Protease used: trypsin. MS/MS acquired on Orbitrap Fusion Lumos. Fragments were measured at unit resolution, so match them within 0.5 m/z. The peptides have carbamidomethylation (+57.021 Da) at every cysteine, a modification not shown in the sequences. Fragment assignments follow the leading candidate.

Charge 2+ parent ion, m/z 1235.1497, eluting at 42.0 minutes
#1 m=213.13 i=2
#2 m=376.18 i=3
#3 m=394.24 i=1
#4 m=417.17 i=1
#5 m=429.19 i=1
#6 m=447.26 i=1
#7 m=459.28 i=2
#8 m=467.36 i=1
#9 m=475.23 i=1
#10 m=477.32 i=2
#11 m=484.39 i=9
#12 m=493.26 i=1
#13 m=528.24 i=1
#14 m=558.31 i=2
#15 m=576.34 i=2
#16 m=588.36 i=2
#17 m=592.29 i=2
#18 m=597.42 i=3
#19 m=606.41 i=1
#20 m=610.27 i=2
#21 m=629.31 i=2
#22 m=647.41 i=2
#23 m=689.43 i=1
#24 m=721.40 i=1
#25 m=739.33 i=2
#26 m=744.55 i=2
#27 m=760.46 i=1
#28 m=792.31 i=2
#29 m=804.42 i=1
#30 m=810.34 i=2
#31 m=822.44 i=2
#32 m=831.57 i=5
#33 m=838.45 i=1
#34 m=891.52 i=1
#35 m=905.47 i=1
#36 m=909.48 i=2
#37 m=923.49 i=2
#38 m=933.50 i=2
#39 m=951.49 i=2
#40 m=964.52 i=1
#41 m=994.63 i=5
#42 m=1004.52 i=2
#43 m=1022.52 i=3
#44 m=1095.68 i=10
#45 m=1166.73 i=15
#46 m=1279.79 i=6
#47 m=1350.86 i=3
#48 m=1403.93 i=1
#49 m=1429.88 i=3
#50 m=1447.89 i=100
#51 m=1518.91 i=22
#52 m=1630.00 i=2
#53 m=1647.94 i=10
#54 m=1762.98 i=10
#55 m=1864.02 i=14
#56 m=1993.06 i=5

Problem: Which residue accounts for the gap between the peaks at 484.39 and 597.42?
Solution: Measured gap 113.03 versus residue mass 113.08: a match to leucine or isoleucine (L/I).

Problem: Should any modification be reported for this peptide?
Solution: None to report.

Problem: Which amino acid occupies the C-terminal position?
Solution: That is arginine (R).

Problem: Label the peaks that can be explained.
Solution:
ion	m/z
b2+	213.13
b3+	376.18
b4-H2O+	459.28
b4+	477.32
y4+	484.39
b5-H2O+	588.36
y5+	597.42
b6-H2O+	689.43
y6+	744.55
b7-H2O+	804.42
b7+	822.44
y7+	831.57
b8-H2O+	933.50
b8+	951.49
y8+	994.63
b9-H2O+	1004.52
b9+	1022.52
y9+	1095.68
y10+	1166.73
y11+	1279.79
y12+	1350.86
y13-H2O+	1429.88
y13+	1447.89
y14+	1518.91
y15+	1647.94
y16+	1762.98
y17+	1864.02
y18+	1993.06

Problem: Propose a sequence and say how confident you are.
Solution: IVYTETDEAPALATYSFLPIVR, probability 0.99

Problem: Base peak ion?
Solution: The m/z 1447.89 peak is y13+, meaning the last 13 residues (PALATYSFLPIVR), charge 1+.